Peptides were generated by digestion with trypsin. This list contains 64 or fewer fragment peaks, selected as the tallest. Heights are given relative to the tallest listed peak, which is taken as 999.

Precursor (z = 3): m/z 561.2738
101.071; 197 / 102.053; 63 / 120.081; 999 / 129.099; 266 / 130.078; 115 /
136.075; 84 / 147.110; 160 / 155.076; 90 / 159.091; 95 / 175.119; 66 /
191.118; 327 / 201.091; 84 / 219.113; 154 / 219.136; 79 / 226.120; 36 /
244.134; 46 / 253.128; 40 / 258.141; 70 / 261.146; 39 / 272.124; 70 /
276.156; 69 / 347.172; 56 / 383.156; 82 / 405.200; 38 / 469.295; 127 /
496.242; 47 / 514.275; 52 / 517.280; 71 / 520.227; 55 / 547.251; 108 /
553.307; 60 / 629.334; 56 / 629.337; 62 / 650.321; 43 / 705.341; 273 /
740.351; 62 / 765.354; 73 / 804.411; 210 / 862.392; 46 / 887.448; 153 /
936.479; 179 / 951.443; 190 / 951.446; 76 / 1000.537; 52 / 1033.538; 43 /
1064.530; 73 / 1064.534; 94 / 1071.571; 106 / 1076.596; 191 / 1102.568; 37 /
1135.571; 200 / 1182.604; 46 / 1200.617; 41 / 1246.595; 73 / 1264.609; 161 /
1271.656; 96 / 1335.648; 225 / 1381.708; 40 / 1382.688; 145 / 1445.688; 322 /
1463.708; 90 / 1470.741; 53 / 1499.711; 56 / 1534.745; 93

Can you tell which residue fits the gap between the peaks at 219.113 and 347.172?
Taking the difference yields 128.059, in agreement with glutamine (Q), residue mass 128.059.

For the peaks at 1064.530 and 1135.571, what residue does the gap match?
The gap equals 71.041 and corresponds to alanine (A), which has a residue mass of 71.037.

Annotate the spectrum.
120.081 is F immonium; 191.118 is a2; 1445.688 is y13-H2O; 705.341 is y6; 1335.648 is y12; 804.411 is y7; 1135.571 is y10; 101.071 is Q immonium; 1264.609 is y11; 219.113 is b2; 887.448 is y8-CH4SO; 547.251 is b5; 1071.571 is y10-CH4SO; 1271.656 is y12-CH4SO; 1534.745 is y14; 1463.708 is y13; 951.446 is y8; 1246.595 is y11-H2O; 1064.530 is y9; 272.124 is int AEA; 276.156 is y2; 347.172 is b3; 520.227 is y4; 1470.741 is y14-CH4SO; 1000.537 is y9-CH4SO; 1200.617 is y11-CH4SO; 405.200 is y3

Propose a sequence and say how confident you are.
FAQAEALM[Oxidation]VGKDEEK (0.99)